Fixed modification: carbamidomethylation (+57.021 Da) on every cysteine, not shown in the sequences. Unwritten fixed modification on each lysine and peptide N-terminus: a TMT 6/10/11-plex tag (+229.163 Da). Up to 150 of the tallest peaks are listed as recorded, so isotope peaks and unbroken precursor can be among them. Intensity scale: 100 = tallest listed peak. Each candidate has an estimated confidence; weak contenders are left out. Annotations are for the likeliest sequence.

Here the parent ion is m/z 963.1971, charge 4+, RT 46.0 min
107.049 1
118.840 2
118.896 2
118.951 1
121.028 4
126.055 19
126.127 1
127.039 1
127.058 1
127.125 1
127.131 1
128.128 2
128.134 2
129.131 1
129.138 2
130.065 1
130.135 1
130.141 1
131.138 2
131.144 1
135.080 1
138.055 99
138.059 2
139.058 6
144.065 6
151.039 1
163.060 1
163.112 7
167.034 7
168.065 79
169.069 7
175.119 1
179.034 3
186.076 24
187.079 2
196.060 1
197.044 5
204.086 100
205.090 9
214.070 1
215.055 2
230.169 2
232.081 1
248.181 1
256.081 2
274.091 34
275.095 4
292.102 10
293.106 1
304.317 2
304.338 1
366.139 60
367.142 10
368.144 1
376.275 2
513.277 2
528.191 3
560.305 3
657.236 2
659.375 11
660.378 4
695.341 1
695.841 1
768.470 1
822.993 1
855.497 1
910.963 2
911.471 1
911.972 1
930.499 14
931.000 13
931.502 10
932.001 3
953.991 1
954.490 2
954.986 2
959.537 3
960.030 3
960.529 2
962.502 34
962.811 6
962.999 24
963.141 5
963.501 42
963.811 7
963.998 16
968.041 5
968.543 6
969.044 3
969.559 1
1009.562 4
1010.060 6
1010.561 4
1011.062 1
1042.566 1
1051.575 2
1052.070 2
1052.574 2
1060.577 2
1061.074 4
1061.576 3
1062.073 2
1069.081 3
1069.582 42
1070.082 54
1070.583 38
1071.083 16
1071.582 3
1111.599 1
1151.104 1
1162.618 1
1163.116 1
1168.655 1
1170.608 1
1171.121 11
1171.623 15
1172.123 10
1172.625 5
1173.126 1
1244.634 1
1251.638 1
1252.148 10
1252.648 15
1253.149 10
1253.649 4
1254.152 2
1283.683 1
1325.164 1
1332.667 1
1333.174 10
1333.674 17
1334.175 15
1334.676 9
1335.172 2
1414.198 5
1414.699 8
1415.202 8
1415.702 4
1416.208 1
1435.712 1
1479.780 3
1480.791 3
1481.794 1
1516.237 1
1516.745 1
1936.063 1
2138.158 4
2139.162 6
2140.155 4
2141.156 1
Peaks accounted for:
| m/z | ion |
|---|---|
| 376.275 | y1 |
| 560.305 | b3 |
| 659.375 | b4 |
| 855.497 | b6 |
| 1168.655 | b9 |
| 1162.618 | y8-NH3 |
| 138.055 | HexNAc fragment |
| 144.065 | HexNAc fragment |
| 168.065 | HexNAc-2H2O |
| 186.076 | HexNAc-H2O |
| 204.086 | HexNAc |
| 274.091 | NeuAc-H2O |
| 292.102 | NeuAc |
| 366.139 | HexHexNAc |
| 528.191 | Hex2HexNAc |
| 657.236 | HexHexNAcNeuAc |
| 968.041 | Y0^2 |
| 1069.582 | Y1^2 |
| 1171.121 | Y2^2 |
| 1252.148 | Y3^2 |
| 1333.174 | Y4^2 |
| 1414.198 | Y5^2 |
| 2138.158 | Y1 |
| 230.169 | intact tag |
| 126.127 | reporter |
| 127.125 | reporter |
| 127.131 | reporter |
| 128.128 | reporter |
| 128.134 | reporter |
| 129.131 | reporter |
| 129.138 | reporter |
| 130.135 | reporter |
| 130.141 | reporter |
| 131.138 | reporter |
| 131.144 | reporter |
| 139.058 | HexNAc fragment+i |
| 169.069 | HexNAc-2H2O+i |
| 187.079 | HexNAc-H2O+i |
| 205.090 | HexNAc+i |
| 275.095 | NeuAc-H2O+i |
| 293.106 | NeuAc+i |
| 367.142 | HexHexNAc+i |
| 368.144 | HexHexNAc+2i |
| 660.378 | b4+i |
| 968.543 | Y0^2+i |
| 969.044 | Y0^2+2i |
| 1070.082 | Y1^2+i |
| 1070.583 | Y1^2+2i |
| 1071.083 | Y1^2+3i |
| 1171.623 | Y2^2+i |
| 1172.123 | Y2^2+2i |
| 1172.625 | Y2^2+3i |
| 1252.648 | Y3^2+i |
| 1253.149 | Y3^2+2i |
| 1253.649 | Y3^2+3i |
| 1333.674 | Y4^2+i |
| 1334.175 | Y4^2+2i |
| 1334.676 | Y4^2+3i |
| 1414.699 | Y5^2+i |
| 1415.202 | Y5^2+2i |
| 1415.702 | Y5^2+3i |
| 2139.162 | Y1+i |
| 2140.155 | Y1+2i |
| 2141.156 | Y1+3i |
Possible sequences:
  CGLVPVLAENYN[Glycan:HexNAc4Hex5NeuAc1]K via the M+1 peak, high, 90%
Mods: an N-glycan of composition HexNAc4Hex5NeuAc1 on N12; Calculated monoisotopic mass: 3847.7471 Da; Cleavages seen: 5 of 12; Protein's organism: Homo sapiens

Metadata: Derived from Homo sapiens. Plasma digested with trypsin, TMT 10plex labelled, high-pH fractionated, HILIC N-glycopeptide enrichment, PNGase F deglycosylation, C18 desalting; nanoLC-MS/MS on Q Exactive HF-X, data-dependent HCD top 20. Conditions of this sample: material: blood plasma; extract: HILIC-enriched N-glycopeptides, deglycosylated with PNGase F; mixed groups: stage I lung adenocarcinoma and healthy controls. Proteolytic enzyme: trypsin. Tandem mass spectra were obtained by HCD.